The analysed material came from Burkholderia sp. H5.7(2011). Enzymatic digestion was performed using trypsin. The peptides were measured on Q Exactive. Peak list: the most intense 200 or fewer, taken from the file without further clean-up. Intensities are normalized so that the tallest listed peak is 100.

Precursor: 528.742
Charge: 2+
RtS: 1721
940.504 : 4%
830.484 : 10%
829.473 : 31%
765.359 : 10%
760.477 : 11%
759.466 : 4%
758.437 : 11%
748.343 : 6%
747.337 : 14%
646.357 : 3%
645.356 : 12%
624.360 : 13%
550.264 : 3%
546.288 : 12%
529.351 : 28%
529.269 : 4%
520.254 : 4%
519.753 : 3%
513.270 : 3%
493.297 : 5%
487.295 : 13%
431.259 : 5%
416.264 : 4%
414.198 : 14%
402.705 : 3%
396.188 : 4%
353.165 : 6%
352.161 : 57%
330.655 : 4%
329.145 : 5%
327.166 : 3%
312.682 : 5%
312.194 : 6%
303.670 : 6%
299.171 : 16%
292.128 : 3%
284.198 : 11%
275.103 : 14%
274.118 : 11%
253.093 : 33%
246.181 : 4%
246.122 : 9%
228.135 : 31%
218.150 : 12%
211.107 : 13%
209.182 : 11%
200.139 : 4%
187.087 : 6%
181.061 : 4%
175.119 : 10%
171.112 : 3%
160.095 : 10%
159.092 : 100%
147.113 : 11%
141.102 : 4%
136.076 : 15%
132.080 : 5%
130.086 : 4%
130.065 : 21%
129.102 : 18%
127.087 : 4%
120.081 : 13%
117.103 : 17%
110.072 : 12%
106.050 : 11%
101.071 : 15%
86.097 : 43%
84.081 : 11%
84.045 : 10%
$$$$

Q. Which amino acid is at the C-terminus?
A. S, serine.

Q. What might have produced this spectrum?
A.
1) DHVPTQSWS [very strong, 98%]

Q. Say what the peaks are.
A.
106.050,y1
292.128,y2
253.093,b2
352.161,b3
550.264,b5
765.359,b7
274.118,y2-H2O
330.655,b6-H2O 2+
747.337,b7-H2O
327.166,internal PTQ
414.198,internal PTQS
84.045,Imm-Q-NH3
101.071,Imm-Q
110.072,Imm-H
159.092,Imm-W
160.095,Imm-W 13C
353.165,b3 13C
748.343,b7-H2O 13C
Looks chimeric with: VQALVDNVAK (2+, m/z 528.81): y1 147.113, y2 218.150, b2 228.135, b3 299.171, y4 431.259, y5 546.288, y6 645.356, y7 758.437, y8 829.473